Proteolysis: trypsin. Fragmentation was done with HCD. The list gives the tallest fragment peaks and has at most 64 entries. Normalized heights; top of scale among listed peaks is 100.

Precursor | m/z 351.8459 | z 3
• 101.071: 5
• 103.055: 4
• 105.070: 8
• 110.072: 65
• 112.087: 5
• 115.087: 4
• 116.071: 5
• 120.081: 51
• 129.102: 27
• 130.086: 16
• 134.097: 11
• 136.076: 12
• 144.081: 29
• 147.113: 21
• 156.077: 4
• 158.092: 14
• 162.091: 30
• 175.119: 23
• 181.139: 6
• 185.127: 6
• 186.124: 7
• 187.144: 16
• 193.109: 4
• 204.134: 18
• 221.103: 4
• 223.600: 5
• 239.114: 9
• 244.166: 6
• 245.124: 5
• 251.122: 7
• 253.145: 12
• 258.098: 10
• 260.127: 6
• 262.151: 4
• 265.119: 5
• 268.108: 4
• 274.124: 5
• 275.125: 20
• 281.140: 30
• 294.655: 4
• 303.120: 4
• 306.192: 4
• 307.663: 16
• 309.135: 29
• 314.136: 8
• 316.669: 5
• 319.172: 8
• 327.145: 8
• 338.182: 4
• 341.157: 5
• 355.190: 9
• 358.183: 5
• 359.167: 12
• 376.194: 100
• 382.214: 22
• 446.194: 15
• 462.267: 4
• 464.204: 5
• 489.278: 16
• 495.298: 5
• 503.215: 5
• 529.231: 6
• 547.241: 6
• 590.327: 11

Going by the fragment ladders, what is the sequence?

Converting the precursor at m/z 351.8459 (3+) to neutral mass gives 1052.516 Da.

The y series is read from the C-terminus and starts from water plus a proton (19.018):
y1 175.119: +156.101 = R
y2 262.151: +87.032 = S
y3 319.172: +57.021 = G
y4 376.194: +57.022 = G
y5 489.278: +113.084 = L/I
y6 590.327: +101.049 = T
Mass difference, last y ion to MH+: 463.20 = a gap, not read here

b series, read from the N-terminus, starting from a proton (1.007):
b2 327.145: +326.138 = tentatively Y + Y
b3 464.204: +137.059 = H

Result: {326.138}HTLGGSR, incomplete where a mass is shown. Any L could be I.

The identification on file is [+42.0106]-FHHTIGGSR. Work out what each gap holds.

The gap of 326.138 is [+42.0106]-FH, calculated 326.138.
Whole peptide: calculated 1052.515 Da, measured 1052.516.

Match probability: 0.99
Interpreted peaks:
H immonium: 110.072
R-NH3 immonium: 112.087
F immonium: 120.081
y1-NH3: 158.092
a1: 162.091
y1: 175.119
internal-HT-H2O: 221.103
b3-H2O²⁺: 223.600
internal-HT: 239.114
y2-NH3: 245.124
y2: 262.151
b4-H2O²⁺: 274.124
internal-HH: 275.125
b2-H2O: 309.135
y3: 319.172
b2: 327.145
y7-H2O²⁺: 355.190
y4-H2O: 358.183
y4-NH3: 359.167
y4: 376.194
b3-H2O: 446.194
b3: 464.204
y5: 489.278
b4-H2O: 547.241
y6: 590.327